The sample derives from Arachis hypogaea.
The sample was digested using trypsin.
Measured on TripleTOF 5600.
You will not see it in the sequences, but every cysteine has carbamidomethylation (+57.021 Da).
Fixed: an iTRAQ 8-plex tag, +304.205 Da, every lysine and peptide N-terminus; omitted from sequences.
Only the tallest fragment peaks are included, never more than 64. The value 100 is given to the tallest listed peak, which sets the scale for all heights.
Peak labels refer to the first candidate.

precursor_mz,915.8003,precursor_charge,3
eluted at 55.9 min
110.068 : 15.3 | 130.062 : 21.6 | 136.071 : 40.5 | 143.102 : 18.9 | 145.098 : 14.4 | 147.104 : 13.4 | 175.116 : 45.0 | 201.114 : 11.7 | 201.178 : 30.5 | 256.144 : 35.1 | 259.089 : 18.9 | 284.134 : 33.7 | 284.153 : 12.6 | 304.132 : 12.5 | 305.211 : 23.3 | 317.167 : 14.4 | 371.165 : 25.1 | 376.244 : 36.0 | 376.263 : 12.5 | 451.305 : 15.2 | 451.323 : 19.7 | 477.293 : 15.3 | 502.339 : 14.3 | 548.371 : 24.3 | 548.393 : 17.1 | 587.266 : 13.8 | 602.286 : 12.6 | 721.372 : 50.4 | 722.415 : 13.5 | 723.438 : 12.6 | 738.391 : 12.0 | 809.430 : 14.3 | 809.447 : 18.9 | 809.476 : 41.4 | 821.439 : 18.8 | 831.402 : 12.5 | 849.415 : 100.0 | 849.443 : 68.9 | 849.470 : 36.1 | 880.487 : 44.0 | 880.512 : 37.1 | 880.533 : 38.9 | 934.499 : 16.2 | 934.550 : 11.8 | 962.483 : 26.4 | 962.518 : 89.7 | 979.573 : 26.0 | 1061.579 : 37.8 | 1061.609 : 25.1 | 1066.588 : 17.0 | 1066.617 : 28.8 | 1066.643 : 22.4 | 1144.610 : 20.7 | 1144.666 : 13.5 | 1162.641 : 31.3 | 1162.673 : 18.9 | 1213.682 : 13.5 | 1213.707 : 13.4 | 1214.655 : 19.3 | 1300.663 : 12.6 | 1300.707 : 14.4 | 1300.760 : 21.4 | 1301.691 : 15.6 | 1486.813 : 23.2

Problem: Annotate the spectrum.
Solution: 175.116 (y1), 502.339 (y4), 722.415 (y6), 809.447 (y7), 880.487 (y8), 979.573 (y9), 1066.588 (y10), 1300.707 (y12), 376.244 (b1), 477.293 (b2), 721.372 (b4), 849.415 (b5), 962.518 (b6), 1061.579 (b7), 1162.641 (b8), 831.402 (b5-18), 1144.610 (b8-18), 305.211 (whole tag)

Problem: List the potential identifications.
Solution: ATEDQLVTPWSFSVASGYTLLR (confidence 0.99)

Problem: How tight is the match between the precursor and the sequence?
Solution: The error is -19.6 ppm relative to the theoretical m/z of 915.8182.